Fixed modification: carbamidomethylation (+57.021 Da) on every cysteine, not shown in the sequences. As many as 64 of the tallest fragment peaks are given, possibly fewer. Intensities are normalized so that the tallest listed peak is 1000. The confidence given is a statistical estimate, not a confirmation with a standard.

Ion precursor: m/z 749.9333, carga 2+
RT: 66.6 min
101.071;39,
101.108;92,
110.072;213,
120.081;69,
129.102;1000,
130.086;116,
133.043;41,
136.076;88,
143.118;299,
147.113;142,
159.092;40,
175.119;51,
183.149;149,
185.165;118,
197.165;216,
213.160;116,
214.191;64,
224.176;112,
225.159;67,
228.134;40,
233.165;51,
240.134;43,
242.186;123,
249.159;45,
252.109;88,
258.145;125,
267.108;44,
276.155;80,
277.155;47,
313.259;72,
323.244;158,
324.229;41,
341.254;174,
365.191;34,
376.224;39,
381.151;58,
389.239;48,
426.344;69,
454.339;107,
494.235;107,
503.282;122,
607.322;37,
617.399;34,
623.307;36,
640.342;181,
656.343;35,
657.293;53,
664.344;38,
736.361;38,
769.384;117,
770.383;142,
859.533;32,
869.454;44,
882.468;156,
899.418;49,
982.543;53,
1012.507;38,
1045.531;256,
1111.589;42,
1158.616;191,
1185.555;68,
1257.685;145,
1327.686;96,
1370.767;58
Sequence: KLVLYLEHNLEK
Estimated confidence: 99%
Next best: none close
PTMs: none | Elemental formula: C70H115N17O19 | Theoretical neutral mass: 1497.8555 Da | Precursor mass error: -2.3 ppm | Backbone bonds with an ion: 11 of 11 | From protein: Prosaposin (Psap, Q61207) | Measured neutral mass: 1497.852 Da | Order taken from the database: none
Peak annotations: 147.113 y1; 276.155 y2; 389.239 y3; 503.282 y4; 640.342 y5; 769.384 y6; 882.468 y7; 1045.531 y8; 1158.616 y9; 1257.685 y10; 1370.767 y11; 242.186 b2; 341.254 b3; 454.339 b4; 617.399 b5; 859.533 b7; 129.102 y1-H2O; 130.086 y1-NH3; 258.145 y2-H2O; 224.176 b2-H2O; 225.159 b2-NH3; 323.244 b3-H2O; 324.229 b3-NH3; 101.108 a1; 214.191 a2; 313.259 a3; 426.344 a4; 185.165 internal LV-CO; 213.160 internal LV; 228.134 internal NL; 249.159 internal LY-CO; 252.109 internal HN; 267.108 internal EH; 277.155 internal LY; 365.191 internal HNL; 376.224 internal VLY; 381.151 internal EHN; 494.235 internal LEHN; 110.072 immonium H; 136.076 immonium Y

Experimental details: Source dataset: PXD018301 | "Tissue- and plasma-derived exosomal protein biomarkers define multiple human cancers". Species in the dataset: Homo sapiens and Mus musculus. The sample: strain: Pan02 (pancreatic cancer cell line); material: exosomes from cell culture supernatant; extract: sequential ultracentrifugation, tryptic digest. The digest was prepared with trypsin. Fragment ions were generated by HCD.